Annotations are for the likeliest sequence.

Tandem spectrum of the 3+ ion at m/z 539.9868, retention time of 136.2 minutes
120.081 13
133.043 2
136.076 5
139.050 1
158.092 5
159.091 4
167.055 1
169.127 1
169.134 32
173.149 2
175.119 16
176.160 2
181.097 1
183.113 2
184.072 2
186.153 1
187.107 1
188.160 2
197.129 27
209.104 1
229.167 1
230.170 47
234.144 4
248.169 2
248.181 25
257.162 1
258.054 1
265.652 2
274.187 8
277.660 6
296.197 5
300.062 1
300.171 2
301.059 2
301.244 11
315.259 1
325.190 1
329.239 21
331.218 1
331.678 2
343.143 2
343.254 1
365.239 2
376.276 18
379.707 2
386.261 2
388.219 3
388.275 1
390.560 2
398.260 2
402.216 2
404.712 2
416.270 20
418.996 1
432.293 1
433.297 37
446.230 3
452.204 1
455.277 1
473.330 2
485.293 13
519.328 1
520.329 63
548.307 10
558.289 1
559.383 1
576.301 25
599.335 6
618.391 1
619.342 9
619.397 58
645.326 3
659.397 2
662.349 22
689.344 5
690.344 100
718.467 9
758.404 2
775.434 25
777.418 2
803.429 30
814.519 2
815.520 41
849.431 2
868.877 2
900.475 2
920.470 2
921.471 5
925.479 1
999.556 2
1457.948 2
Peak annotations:
- y1, 376.28
- y2, 433.30
- y3, 520.33
- y4, 619.40
- y5, 718.47
- y6, 815.52
- b1, 329.24
- b2, 416.27
- b3, 576.30
- b4, 690.34
- b5, 803.43
- b6, 900.48
- b7, 999.56
- b2-18, 398.26
- b3-18, 558.29
- a1, 301.24
- a2, 388.28
- a3, 548.31
- a4, 662.35
- a5, 775.43
- internal-PV-28, 169.13
- internal-VS, 187.11
- internal-PV, 197.13
- internal-PVV, 296.20
- imm(C(cam)), 133.04
- tag ion, 230.17
Candidate: [TMT6plex]-VSC[Carbamidomethyl]NIPVVSGK[TMT6plex] (99%)
Mods: a TMT 6/10/11-plex tag on the N-terminus, carbamidomethylation on C3 and a TMT 6/10/11-plex tag on K11 | Molecular formula: C65[13C]8H126N16[15N]2O20S | Calculated mass: 1616.9326 Da | Explained intensity: 74% | Bonds covered: 10 of 10 | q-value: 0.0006 | Source protein: Fibrinogen beta chain (FGB, P02675) | Position in protein: 229-239 | Species: Homo sapiens | Order not fixed by the main ion series: none

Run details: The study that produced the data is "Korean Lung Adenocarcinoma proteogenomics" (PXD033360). This sample is of Homo sapiens origin. Sample details: material: lung tissue; clinical group: never-smoker lung adenocarcinoma without EGFR or ALK alteration; extract: tryptic peptides, high-pH reversed-phase fraction, global proteome; fraction: 14. Protein digestion was performed with trypsin. Spectra were recorded on Q Exactive using HCD fragmentation.